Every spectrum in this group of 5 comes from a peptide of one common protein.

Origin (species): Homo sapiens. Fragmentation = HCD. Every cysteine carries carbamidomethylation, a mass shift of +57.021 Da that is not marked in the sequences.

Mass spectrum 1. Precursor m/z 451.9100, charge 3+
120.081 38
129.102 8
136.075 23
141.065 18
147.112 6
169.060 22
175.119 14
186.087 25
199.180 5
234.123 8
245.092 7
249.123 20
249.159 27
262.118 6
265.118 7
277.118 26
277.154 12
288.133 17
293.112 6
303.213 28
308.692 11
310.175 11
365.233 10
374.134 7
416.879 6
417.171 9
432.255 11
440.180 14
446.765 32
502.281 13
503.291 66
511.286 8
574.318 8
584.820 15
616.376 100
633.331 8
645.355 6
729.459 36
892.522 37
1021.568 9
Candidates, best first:
* ANFEYIIAEKR (99%)
Fragment assignments:
120.081 38 imm(F)
129.102 8 n/a
136.075 23 imm(Y)
141.065 18 n/a
147.112 6 n/a
169.060 22 b2-NH3
175.119 14 y1
186.087 25 b2
199.180 5 n/a
234.123 8 NF-CO internal
245.092 7 n/a
249.123 20 FE-CO internal
249.159 27 YI-CO internal
262.118 6 NF internal
265.118 7 EY-CO internal
277.118 26 FE internal
277.154 12 YI internal
288.133 17 n/a
293.112 6 EY internal
303.213 28 y2
308.692 11 y5++
310.175 11 n/a
365.233 10 y6++
374.134 7 n/a
416.879 6 n/a
417.171 9 n/a
432.255 11 y3
440.180 14 FEY internal
446.765 32 y7++
502.281 13 y8-H2O++
503.291 66 y4
511.286 8 y8++
574.318 8 n/a
584.820 15 y9++
616.376 100 y5
633.331 8 y10-NH3++
645.355 6 n/a
729.459 36 y6
892.522 37 y7
1021.568 9 y8

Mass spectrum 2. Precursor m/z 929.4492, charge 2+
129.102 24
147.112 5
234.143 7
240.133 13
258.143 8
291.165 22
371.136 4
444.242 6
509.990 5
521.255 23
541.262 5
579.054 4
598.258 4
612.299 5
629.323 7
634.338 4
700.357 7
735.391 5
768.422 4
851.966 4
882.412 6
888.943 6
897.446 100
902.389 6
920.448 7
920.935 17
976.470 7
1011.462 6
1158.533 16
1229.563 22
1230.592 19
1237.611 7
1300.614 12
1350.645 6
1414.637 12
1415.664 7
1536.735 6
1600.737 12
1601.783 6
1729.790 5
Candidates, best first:
* KESVNAAFEM[Oxidation]TLTEGSK (99%)
Fragment assignments:
129.102 24 y1-H2O
147.112 5 y1
234.143 7 y2
240.133 13 b2-H2O
258.143 8 b2
291.165 22 y3
371.136 4 n/a
444.242 6 b4
509.990 5 n/a
521.255 23 y5
541.262 5 b5-NH3
579.054 4 n/a
598.258 4 n/a
612.299 5 b6-NH3
629.323 7 b6
634.338 4 y6
700.357 7 b7
735.391 5 y7
768.422 4 n/a
851.966 4 n/a
882.412 6 y8
888.943 6 n/a
897.446 100 parent-CH4SO++
902.389 6 n/a
920.448 7 parent-H2O++
920.935 17 parent-NH3++
976.470 7 b9
1011.462 6 y9
1158.533 16 y10
1229.563 22 y11
1230.592 19 n/a
1237.611 7 n/a
1300.614 12 y12
1350.645 6 y13-CH4SO
1414.637 12 y13
1415.664 7 n/a
1536.735 6 n/a
1600.737 12 y15
1601.783 6 n/a
1729.790 5 y16

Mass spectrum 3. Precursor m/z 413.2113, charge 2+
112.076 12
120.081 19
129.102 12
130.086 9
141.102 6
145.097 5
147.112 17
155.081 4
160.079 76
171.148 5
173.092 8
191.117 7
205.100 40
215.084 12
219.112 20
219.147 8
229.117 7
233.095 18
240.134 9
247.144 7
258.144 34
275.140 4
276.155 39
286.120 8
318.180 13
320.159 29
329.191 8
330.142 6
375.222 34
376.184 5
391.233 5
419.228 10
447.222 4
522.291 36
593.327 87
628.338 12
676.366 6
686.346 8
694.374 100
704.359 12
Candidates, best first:
* MTAFVEK (99%)
Fragment assignments:
112.076 12 n/a
120.081 19 imm(F)
129.102 12 y1-H2O
130.086 9 y1-NH3
141.102 6 n/a
145.097 5 TA-CO internal
147.112 17 y1
155.081 4 TA-H2O internal
160.079 76 n/a
171.148 5 n/a
173.092 8 TA internal
191.117 7 AF-CO internal
205.100 40 a2
215.084 12 b2-H2O
219.112 20 AF internal
219.147 8 FV-CO internal
229.117 7 VE internal
233.095 18 b2
240.134 9 n/a
247.144 7 FV internal
258.144 34 y2-H2O
275.140 4 n/a
276.155 39 y2
286.120 8 b3-H2O
318.180 13 AFV internal
320.159 29 TAF internal
329.191 8 n/a
330.142 6 n/a
375.222 34 y3
376.184 5 FVE internal
391.233 5 n/a
419.228 10 TAFV internal
447.222 4 AFVE internal
522.291 36 y4
593.327 87 y5
628.338 12 n/a
676.366 6 y6-H2O
686.346 8 n/a
694.374 100 y6
704.359 12 n/a

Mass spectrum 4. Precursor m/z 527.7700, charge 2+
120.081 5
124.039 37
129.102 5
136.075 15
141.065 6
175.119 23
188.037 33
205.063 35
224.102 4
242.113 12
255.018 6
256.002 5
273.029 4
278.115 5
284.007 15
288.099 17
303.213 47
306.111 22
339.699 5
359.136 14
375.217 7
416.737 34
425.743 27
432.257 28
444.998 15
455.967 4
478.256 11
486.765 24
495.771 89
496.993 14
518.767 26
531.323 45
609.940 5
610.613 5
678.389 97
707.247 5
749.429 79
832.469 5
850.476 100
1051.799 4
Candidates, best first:
* GM[Oxidation]TAFVEKR (99%)
Fragment assignments:
120.081 5 imm(F)
124.039 37 n/a
129.102 5 n/a
136.075 15 n/a
141.065 6 b2-CH4SO
175.119 23 y1
188.037 33 n/a
205.063 35 b2
224.102 4 n/a
242.113 12 b3-CH4SO
255.018 6 n/a
256.002 5 n/a
273.029 4 n/a
278.115 5 a3
284.007 15 n/a
288.099 17 b3-H2O
303.213 47 y2
306.111 22 b3
339.699 5 y5++
359.136 14 b4-H2O
375.217 7 y6++
416.737 34 y7-H2O++
425.743 27 y7++
432.257 28 y3
444.998 15 n/a
455.967 4 n/a
478.256 11 n/a
486.765 24 n/a
495.771 89 parent-CH4SO++
496.993 14 n/a
518.767 26 parent-H2O++
531.323 45 y4
609.940 5 n/a
610.613 5 n/a
678.389 97 y5
707.247 5 n/a
749.429 79 y6
832.469 5 y7-H2O
850.476 100 y7
1051.799 4 n/a

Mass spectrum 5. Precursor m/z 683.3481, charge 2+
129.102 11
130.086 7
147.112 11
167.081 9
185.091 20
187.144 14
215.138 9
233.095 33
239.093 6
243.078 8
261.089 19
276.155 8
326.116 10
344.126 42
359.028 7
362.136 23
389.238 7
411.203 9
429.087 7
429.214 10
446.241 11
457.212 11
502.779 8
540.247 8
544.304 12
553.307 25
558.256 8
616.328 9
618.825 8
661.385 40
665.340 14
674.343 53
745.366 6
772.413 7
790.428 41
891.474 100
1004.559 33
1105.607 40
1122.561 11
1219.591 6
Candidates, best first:
* EMTLTEGSKLEK (99%)
Fragment assignments:
129.102 11 y1-H2O
130.086 7 y1-NH3
147.112 11 y1
167.081 9 n/a
185.091 20 n/a
187.144 14 TL-CO internal
215.138 9 TL internal
233.095 33 a2
239.093 6 n/a
243.078 8 b2-H2O
261.089 19 b2
276.155 8 y2
326.116 10 n/a
344.126 42 b3-H2O
359.028 7 n/a
362.136 23 b3
389.238 7 y3
411.203 9 n/a
429.087 7 n/a
429.214 10 n/a
446.241 11 y8++
457.212 11 b4-H2O
502.779 8 y9++
540.247 8 n/a
544.304 12 y10-H2O++
553.307 25 y10++
558.256 8 b5-H2O
616.328 9 n/a
618.825 8 y11++
661.385 40 y6
665.340 14 n/a
674.343 53 parent-H2O++
745.366 6 n/a
772.413 7 y7-H2O
790.428 41 y7
891.474 100 y8
1004.559 33 y9
1105.607 40 y10
1122.561 11 n/a
1219.591 6 b11

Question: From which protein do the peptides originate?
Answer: Enoyl-CoA hydratase, mitochondrial (ECHS1, P30084).

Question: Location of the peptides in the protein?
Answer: ANFEYIIAEKR (31-41), KESVNAAFEMTLTEGSK (241-257), EMTLTEGSKLEK (249-260), GMTAFVEKR (275-283), MTAFVEK (276-282).

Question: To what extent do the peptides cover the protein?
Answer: 40 of 290 residues, which is 14%.